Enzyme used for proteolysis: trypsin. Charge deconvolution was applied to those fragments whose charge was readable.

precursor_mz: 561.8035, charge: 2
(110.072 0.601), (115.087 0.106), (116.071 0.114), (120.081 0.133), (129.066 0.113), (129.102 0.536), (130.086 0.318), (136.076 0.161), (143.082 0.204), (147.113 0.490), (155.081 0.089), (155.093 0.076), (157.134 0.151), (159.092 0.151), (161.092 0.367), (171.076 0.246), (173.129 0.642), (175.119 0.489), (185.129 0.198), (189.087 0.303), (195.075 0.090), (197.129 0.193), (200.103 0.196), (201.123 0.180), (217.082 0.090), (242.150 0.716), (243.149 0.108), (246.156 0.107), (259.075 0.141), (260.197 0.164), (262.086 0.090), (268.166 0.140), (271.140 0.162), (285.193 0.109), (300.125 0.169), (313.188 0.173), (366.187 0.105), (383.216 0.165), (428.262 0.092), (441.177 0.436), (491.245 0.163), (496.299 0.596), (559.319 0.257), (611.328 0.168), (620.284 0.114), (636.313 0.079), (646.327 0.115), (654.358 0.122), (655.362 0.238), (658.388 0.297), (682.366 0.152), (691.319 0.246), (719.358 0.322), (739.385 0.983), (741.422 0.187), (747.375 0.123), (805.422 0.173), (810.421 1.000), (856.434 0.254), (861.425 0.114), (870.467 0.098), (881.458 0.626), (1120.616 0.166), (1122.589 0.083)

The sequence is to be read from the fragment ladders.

Precursor at m/z 561.8035 and 2+, hence neutral mass 1121.592 Da.

Reading the y ions from the C-terminus, with water plus a proton (19.018) as the start:
y1 175.119: +156.101 = R
y2 246.156: +71.037 = A
y3 383.216: +137.060 = H
y4 496.299: +113.083 = L/I
y5 611.328: +115.029 = D
y6 682.366: +71.038 = A
y7 739.385: +57.019 = G
y8 810.421: +71.036 = A
y9 881.458: +71.037 = A
Subtracting the last y ion from MH+: 241.14 = a gap that fits L/I + Q (order open)

b series read N-terminus first; origin at a proton (1.007):
b(n) 129.066: +128.059 = a gap that fits Q, or A + G (order open)
b(n) 242.150: +113.084 = L/I
b(n) 313.188: +71.038 = A

Sequence with mass gaps: <gap 128.059>LAAGADLHAR. Each L may be isoleucine.

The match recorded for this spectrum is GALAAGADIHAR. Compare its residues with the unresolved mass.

128.059: GA, 128.059 by calculation
Calculated mass 1121.594 Da; observed 1121.592 Da.

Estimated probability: 0.99
What each peak is: imm H (110.072) | b2 (129.066) | y1 (175.119) | int(AAG) (200.103) | b3 (242.150) | y2 (246.156) | int(AAGA) (271.140) | a4 (285.193) | b4 (313.188) | y3-NH3 (366.187) | y3 (383.216) | y4 (496.299) | y5 (611.328) | y6 (682.366) | y7 (739.385) | y8 (810.421) | y9 (881.458)